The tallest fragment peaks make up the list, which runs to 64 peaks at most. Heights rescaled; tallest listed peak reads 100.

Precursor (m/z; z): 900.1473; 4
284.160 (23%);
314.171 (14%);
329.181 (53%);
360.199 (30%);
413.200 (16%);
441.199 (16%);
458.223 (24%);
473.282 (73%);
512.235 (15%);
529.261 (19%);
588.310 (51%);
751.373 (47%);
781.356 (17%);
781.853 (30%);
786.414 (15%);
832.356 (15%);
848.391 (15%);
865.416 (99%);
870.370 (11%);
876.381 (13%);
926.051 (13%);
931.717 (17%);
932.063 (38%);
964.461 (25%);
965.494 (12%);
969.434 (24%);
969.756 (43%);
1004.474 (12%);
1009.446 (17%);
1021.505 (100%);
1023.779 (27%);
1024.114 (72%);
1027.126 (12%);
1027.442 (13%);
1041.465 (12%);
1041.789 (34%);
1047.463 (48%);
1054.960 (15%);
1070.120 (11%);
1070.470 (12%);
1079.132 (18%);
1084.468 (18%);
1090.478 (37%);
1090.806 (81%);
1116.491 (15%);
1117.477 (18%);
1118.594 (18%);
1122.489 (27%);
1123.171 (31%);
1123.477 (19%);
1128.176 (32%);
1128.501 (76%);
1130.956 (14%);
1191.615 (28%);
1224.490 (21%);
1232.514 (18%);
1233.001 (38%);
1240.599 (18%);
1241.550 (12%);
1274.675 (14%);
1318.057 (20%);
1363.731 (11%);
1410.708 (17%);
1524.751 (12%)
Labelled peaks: int(LEA) 314.171, b3 329.181, y4 360.199, b4-NH3 441.199, b4 458.223, y5 473.282, b5-NH3 512.235, b5 529.261, y6 588.310, y7 751.373, y8-NH3 848.391, y8 865.416, y10-NH3 1004.474, y10 1021.505, y28³⁺ 1023.779, y28³⁺ iso1 1024.114, y29³⁺ 1047.463, y30³⁺ 1090.478, y30³⁺ iso1 1090.806, y31³⁺ 1128.176, y31³⁺ iso1 1128.501, y12 1191.615
Call: TNLEAYIANNDRDSNETDNAFGIGVNYDLGGAR plus a calcium ion in place of two protons (+37.947 Da), site not determined, probability 0.40
Precursor neutral mass: 3596.560 Da

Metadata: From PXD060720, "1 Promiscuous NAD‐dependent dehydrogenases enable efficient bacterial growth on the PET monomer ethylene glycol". Sample: Paracoccus denitrificans SD1. Sample details: material: cells. The digestion used trypsin. How were the spectra acquired? On Orbitrap Exploris 480, using HCD.